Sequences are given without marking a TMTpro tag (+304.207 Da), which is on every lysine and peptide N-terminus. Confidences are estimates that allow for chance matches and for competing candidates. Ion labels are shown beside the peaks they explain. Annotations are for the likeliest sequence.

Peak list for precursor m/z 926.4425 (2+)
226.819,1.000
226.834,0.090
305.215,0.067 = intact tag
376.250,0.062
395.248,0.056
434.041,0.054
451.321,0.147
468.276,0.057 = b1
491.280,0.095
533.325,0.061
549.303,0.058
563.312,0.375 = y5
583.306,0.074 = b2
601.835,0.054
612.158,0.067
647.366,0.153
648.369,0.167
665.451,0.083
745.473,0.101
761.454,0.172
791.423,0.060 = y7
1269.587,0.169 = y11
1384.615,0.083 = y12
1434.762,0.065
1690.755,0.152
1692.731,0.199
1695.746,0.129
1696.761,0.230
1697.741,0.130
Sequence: YDMSMEIDSLTSR, probability 90%
Calculated monoisotopic mass: 1850.8715 Da
Precursor mass error: -0.6 ppm
Bond coverage: 4 of 12
Protein: Peptidase C1A papain C-terminal domain-containing protein (Bd3247, Q6MIB8)
Residues: 43-55
Protein's organism: Bdellovibrio bacteriovorus
Neutral mass: 1850.870 Da
Order not shown by the fragments: M3-E6, I7-D8, S9-R13

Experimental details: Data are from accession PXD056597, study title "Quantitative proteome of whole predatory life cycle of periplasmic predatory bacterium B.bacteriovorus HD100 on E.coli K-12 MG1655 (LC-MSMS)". Sample species: Bdellovibrio bacteriovorus HD100. Experimental condition: strain: HD100 and K-12 MG1655; material: cell pellet; genotype: wild type; medium: Ca/HEPES buffer. Enzyme: trypsin. Instrument = Orbitrap Fusion Lumos.